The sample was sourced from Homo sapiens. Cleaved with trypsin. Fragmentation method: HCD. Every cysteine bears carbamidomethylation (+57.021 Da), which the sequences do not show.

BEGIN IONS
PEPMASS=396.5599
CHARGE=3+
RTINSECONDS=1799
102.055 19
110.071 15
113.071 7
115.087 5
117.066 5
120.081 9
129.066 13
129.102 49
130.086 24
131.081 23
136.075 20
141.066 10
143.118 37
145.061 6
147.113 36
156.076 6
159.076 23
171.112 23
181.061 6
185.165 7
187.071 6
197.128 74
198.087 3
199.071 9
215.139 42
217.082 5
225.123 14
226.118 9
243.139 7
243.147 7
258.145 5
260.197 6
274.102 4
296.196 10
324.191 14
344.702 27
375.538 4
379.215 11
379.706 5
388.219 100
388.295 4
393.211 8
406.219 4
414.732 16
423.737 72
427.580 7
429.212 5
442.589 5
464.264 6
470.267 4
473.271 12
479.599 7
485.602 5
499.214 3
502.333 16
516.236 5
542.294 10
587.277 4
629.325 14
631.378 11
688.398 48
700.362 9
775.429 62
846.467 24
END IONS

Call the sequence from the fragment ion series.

The precursor sits at m/z 396.5599 with charge 3+, so the neutral mass is 1186.658 Da.

y series read C-terminus first; origin at water plus a proton (19.018):
y1 147.113: +128.095 = K
y2 260.197: +113.084 = L/I
y3 388.295: +128.098 = K
y4 502.333: +114.038 = N
y5 631.378: +129.045 = E
y6 688.398: +57.020 = G
y7 775.429: +87.031 = S
y8 846.467: +71.038 = A
Subtracting the last y ion from MH+: 341.20 = a gap, not read here

These singly charged ions give only part of the sequence: [341.20]ASGENKLK. Leu and Ile weigh the same, so both are written L.

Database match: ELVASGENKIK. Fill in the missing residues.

- ELV: calculated 341.195, observed 341.20
The whole peptide comes to 1186.656 Da, against 1186.658 measured.

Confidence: secure, 99%
Fragment annotation: 102.06: a1 | 117.07: int(SG-CO) | 129.10: y1-H2O | 130.09: y1-NH3 | 131.08: int(AS-CO) | 141.07: int(AS-H2O) | 143.12: int(VA-CO) | 145.06: int(SG) | 147.11: y1 | 159.08: int(AS) | 171.11: int(VA) | 187.07: int(GE) | 215.14: a2 | 225.12: b2-H2O | 243.15: int(NK) | 258.15: int(VAS) | 260.20: y2 | 274.10: int(SGE) | 324.19: b3-H2O | 344.70: y6²⁺ | 379.22: y7-H2O²⁺ | 379.71: y7-NH3²⁺ | 388.22: y7²⁺ | 388.30: y3 | 414.73: y8-H2O²⁺ | 423.74: y8²⁺ | 429.21: int(GENK) | 464.26: y9-H2O²⁺ | 473.27: y9²⁺ | 502.33: y4 | 631.38: y5 | 688.40: y6 | 775.43: y7 | 846.47: y8